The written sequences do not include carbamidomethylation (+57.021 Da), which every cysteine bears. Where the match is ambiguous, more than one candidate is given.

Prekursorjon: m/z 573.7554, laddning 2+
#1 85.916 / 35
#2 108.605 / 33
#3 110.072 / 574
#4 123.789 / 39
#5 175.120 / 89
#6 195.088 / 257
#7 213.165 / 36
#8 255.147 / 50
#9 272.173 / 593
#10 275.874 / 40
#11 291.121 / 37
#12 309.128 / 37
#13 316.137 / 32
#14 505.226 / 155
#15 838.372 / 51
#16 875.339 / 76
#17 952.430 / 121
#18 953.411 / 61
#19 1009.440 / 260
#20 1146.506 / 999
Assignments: 175.12 y1 +R; 272.17 y2 +P; 838.37 y7; 952.43 y8 +N; 1009.44 y9 +G; 505.23 y9++; 195.09 b2 +HG; 309.13 b3 +N; 875.34 b8; 255.15 y2-NH3; 291.12 b3-H2O; 1146.51 precursor; 110.07 immonium H
Proposed peptide: HGNS(fo)HQGEPR
Conf.: high
Mods: formylation on S4
Chemical formula: C45H67N19O17
Theoretical neutral mass: 1145.4962 Da
Mass error: +0.0 ppm
Share of listed intensity explained: 92%
Cleavages seen: 5 of 9
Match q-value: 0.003
Protein: Keratin, type I cytoskeletal 10 (KRT10, P13645)
Location: 185-194

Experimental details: The biological source of the sample is Enterobacter cloacae. Experimental condition: strain: ATCC 23355; material: cell lysate; extract: streptavidin enrichment of click-labelled proteins. Digest: trypsin. Recorded on Q Exactive Plus. Processing: isotope clusters collapsed and converted to charge 1; other peaks left as measured.